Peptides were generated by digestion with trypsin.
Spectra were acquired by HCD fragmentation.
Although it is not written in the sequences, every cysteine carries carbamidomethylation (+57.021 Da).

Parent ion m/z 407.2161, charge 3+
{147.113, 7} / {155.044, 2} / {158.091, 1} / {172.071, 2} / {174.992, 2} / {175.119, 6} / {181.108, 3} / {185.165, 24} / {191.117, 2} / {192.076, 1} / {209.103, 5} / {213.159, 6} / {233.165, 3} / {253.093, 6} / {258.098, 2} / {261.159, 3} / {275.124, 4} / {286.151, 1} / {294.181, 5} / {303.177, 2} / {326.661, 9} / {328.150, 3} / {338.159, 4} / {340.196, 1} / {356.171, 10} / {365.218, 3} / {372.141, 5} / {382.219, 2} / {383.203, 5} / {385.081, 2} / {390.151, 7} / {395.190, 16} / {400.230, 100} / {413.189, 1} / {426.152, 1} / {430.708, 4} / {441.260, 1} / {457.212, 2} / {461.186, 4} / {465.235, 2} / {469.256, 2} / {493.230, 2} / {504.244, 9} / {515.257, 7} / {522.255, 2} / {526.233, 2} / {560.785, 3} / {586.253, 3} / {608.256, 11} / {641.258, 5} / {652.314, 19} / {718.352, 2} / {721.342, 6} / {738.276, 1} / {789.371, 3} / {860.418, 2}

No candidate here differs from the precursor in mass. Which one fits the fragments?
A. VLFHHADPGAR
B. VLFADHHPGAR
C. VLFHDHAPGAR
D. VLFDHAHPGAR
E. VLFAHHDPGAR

VLFAHHDPGAR, choice E. Matching the b and y ions to the spectrum gives 9 for A, 10 for B, 8 for C, 8 for D and 13 for E.

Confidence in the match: firm, 99%
Peak identities: 158.091 y1-NH3 | 175.119 y1 | 181.108 AH-CO internal | 185.165 a2 | 209.103 AH internal | 213.159 b2 | 233.165 LF-CO internal | 253.093 HD internal | 261.159 LF internal | 275.124 HH internal | 286.151 y3-NH3 | 303.177 y3 | 326.661 y6(2+) | 356.171 FAH internal | 382.219 y4-H2O | 383.203 y4-NH3 | 390.151 HHD internal | 395.190 y7(2+) | 400.230 y4 | 430.708 y8(2+) | 461.186 AHHD internal | 469.256 LFAH internal | 493.230 FAHH internal | 504.244 y9(2+) | 515.257 y5 | 560.785 y10(2+) | 652.314 y6 | 789.371 y7 | 860.418 y8